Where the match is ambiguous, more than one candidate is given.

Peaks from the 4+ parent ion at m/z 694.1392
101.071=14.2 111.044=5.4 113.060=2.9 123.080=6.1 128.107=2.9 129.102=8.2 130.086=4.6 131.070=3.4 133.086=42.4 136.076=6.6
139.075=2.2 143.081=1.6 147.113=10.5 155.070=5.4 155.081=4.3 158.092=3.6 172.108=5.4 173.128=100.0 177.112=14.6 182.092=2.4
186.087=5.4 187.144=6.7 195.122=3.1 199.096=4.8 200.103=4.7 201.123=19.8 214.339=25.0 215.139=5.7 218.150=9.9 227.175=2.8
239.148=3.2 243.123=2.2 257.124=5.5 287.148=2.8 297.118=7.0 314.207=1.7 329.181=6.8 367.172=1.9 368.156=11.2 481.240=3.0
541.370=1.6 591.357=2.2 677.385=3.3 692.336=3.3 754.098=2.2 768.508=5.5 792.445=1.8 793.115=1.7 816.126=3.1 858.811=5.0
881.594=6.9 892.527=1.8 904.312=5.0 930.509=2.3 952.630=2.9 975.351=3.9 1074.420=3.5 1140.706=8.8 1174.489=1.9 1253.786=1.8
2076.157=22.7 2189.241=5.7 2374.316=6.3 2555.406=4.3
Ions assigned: 147.11: y1 +K | 218.15: y2 +A | 541.37: y5 +PLI | 768.51: y7 +AR | 881.59: y8 +L | 952.63: y9 +A | 1140.71: y11 +ST | 1253.79: y12 +L | 892.53: y16 2+ | 2076.16: y18 +YE | 2189.24: y19 +L | 754.10: y20 3+ +A | 2374.32: y21 +N | 201.12: b2 +SI | 329.18: b3 +Q | 129.10: y1-H2O | 130.09: y1-NH3 | 314.21: y3-NH3 | 2555.41: y23-H2O | 173.13: a2 | 158.09: int(AN-CO) | 172.11: int(QA-CO) | 186.09: int(AN) | 200.10: int(QA) | 227.18: int(LI) | 257.12: int(ANA) | 101.07: imm(Q) | 136.08: imm(Y)
Match: SIQANALYENRYPLSTALARPLIAK [99%]
Elemental formula: C125H205N35O36 | Theoretical neutral mass: 2772.5286 Da | Precursor mass error: -0.3 ppm | Share of listed intensity explained: 57% | Cleavages seen: 15 of 24 | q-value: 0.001 | Source protein: Argininosuccinate synthase (argG, P77973) | Protein positions: 78-102 | Neutral mass: 2772.528 Da | Order not fixed by the main ion series: S1-I2, Y8-E9, N10-P13, S15-T16, A19-R20, P21-I23

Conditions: Organism: Synechocystis sp. PCC 6803. Recorded for this sample: strain: PCC 6803; material: cells; genotype: wild type with plasmid pVZ322S expressing Slr1079-3xFLAG; treatment: bait: Slr1079-3xFLAG; time: 24 h after rhamnose induction; medium: CD medium (high-density cultivation); extract: anti-FLAG co-immunoprecipitation eluate. Peptides were generated by digestion with trypsin. Spectra were acquired on Q Exactive HF. Fragment m/z values are singly charged equivalents where a charge could be assigned, and as recorded otherwise.